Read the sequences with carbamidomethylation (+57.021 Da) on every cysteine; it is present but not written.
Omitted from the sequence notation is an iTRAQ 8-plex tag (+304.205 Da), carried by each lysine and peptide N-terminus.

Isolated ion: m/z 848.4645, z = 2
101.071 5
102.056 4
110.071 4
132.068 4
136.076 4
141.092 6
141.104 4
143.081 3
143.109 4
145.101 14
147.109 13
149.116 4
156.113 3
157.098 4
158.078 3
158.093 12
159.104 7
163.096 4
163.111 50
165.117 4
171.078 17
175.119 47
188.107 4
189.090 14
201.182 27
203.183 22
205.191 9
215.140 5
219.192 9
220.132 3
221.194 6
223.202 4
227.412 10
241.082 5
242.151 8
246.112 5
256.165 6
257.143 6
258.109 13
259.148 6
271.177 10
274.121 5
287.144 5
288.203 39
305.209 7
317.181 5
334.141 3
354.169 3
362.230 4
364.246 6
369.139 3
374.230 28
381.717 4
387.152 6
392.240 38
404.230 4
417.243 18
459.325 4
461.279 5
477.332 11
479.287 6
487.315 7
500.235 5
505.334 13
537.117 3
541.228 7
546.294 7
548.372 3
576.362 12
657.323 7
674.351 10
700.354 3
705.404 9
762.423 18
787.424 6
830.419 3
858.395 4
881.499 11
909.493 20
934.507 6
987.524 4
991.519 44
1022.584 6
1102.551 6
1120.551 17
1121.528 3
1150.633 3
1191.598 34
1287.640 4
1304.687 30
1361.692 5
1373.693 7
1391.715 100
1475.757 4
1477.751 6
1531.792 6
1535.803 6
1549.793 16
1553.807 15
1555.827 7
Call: SLAEGFLQEELR
Confidence: very high
Runners-up: none close
Modified residues: only the fixed ones
Molecular formula: C68[13C]7H122N19[15N]O24
Precursor error: -0.1 ppm
Backbone bonds with an ion: 11 of 11
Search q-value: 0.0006
Neutral mass: 1694.914 Da
Residues whose order the peaks leave open: none
Fragment ions: b10-NH3 = 1391.715; y1 = 175.119; y8 = 991.519; y2 = 288.203; b1 = 392.240; y10 = 1191.598; y11 = 1304.687; b6 = 909.493; y3 = 417.243; b5 = 762.423; y9 = 1120.551; int QE = 258.109; b2 = 505.334; y1-NH3 = 158.093; b3 = 576.362; a6 = 881.499; a2 = 477.332; y5 = 674.351; y2-NH3 = 271.177; b4 = 705.404; int LQ = 242.151; y4 = 546.294; b2-H2O = 487.315; y5-NH3 = 657.323; y6 = 787.424; int QEE = 387.152; y9-H2O = 1102.551; y7 = 934.507; b7 = 1022.584; a1 = 364.246; int LQEE = 500.235; Q immonium = 101.071; y11-NH3 = 1287.640; E immonium = 102.056; b8 = 1150.633; int QEE-H2O = 369.139; int EGF = 334.141; a3 = 548.372

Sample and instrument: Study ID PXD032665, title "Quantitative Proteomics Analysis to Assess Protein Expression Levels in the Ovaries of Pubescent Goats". Source species: Capra hircus. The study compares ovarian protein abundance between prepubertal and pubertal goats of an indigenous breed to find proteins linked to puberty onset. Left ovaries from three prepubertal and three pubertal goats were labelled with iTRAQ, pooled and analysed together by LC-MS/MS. Experimental condition: strain: Anhui white goat; material: ovary; itraq mix: prepubertal and pubertal ovaries. Protease used: trypsin. Acquired on Q Exactive HF.